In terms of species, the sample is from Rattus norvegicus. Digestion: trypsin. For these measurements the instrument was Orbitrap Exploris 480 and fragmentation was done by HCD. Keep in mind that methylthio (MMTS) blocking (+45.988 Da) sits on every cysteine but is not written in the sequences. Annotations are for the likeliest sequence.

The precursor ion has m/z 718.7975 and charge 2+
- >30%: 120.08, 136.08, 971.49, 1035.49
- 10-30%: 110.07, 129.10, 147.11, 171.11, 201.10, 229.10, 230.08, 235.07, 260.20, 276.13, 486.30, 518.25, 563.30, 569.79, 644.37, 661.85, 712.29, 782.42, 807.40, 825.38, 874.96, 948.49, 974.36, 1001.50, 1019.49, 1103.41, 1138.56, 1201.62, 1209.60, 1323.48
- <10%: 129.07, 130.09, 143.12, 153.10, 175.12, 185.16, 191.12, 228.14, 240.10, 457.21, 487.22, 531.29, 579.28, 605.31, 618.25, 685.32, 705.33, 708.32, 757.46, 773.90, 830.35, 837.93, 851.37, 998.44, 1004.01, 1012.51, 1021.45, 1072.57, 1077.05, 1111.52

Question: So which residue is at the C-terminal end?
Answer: That is arginine (R).

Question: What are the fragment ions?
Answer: 175.12 is y1 +R | 563.30 is y5 | 712.29 is y6 +C | 825.38 is y7 +L | 974.36 is y8 +C | 1103.41 is y9 +E | 1323.48 is y11 +GY | 171.11 is b2 +IG | 153.10 is b2-H2O | 143.12 is a2 | 120.08 is immonium F | 136.08 is immonium Y

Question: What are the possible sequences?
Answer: IGYECLCPSGFR
ID confidence: 99%